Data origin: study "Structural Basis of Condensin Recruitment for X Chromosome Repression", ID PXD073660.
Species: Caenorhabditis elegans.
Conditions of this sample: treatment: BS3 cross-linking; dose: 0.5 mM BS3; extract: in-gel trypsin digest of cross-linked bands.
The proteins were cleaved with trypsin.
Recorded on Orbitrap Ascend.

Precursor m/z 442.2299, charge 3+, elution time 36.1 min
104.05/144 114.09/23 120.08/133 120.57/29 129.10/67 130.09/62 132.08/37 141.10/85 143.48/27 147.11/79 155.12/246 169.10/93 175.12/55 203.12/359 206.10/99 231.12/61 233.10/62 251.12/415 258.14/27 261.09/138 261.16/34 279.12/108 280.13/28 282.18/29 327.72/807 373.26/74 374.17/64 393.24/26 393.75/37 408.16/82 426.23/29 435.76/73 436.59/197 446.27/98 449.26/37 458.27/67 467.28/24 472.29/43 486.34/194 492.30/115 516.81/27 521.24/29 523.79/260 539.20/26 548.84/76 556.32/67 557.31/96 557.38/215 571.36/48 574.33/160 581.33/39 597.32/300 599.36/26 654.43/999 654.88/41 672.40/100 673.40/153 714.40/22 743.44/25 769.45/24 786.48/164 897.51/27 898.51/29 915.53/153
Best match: MFMELVQK(cam)NK (confidence 90%)
Modifications: carbamidomethylation on K8 | Formula: C58H97N15O16S2 | Error: -0.0 ppm | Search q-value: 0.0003 | Protein match: Chromosome condensation protein dpy-27 (dpy-27, P48996) | Position in protein: 906-915 | Taxon: Caenorhabditis elegans | Precursor neutral mass: 1323.668 Da | Order taken from the database: none
Interpreted peaks:
251.12	a2
597.32	y9²⁺
523.79	y8²⁺
786.48	y6
574.33	y4
673.40	y5
915.53	y7
104.05	Imm-M
120.08	Imm-F
279.12	b2
446.27	y3
557.31	y4-NH3
408.16	internal-FME
147.11	y1
458.27	y7²⁺
129.10	y1-H2O
556.32	y4-H2O
374.17	internal-MEL
130.09	y1-NH3
393.75	y6²⁺
449.26	y7-H2O²⁺
261.16	y2
521.24	internal-FMEL
898.51	y7-NH3
897.51	y7-H2O
539.20	b4
769.45	y6-NH3